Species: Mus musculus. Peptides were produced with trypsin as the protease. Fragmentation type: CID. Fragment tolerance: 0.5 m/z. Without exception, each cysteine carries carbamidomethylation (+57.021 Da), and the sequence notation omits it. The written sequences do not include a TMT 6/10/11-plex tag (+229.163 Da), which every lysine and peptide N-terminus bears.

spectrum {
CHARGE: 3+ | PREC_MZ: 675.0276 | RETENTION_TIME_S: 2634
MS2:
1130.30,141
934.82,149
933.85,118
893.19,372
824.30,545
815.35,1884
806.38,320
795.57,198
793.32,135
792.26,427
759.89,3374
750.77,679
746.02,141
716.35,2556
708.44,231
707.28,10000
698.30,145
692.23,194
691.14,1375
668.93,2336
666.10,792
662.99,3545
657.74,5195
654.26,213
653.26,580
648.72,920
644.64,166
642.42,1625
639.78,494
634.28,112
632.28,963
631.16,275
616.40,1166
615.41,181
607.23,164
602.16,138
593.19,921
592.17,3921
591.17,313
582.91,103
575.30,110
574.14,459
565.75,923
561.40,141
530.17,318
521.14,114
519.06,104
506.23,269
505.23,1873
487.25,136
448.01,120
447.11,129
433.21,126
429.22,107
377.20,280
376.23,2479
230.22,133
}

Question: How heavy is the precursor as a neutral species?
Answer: The neutral mass is 2022.061 Da, from (m/z − 1.00728) × 3.

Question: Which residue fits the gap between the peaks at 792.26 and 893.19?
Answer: The observed gap, 100.93, agrees with the residue mass of threonine (T), 101.05.

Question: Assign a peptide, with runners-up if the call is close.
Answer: QASGPSSSGAATTVSEK
Estimated confidence: confident, 99%

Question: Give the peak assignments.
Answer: 376.23 is y1, 377.20 is y1 M+1, 505.23 is y2, 506.23 is y2 M+1, 530.17 is b10^2, 565.75 is b11^2, 574.14 is y3-H2O, 575.30 is y3-H2O M+1, 592.17 is y3, 593.19 is y3 M+1, 616.40 is b12^2, 653.26 is b5-NH3, 654.26 is b5-NH3 M+1, 657.74 is b13-H2O^2, 691.14 is y4, 692.23 is y4 M+1, 707.28 is b14-H2O^2, 716.35 is b14^2, 750.77 is b15-H2O^2, 759.89 is b15^2, 792.26 is y5, 793.32 is y5 M+1, 815.35 is b16-H2O^2, 893.19 is y6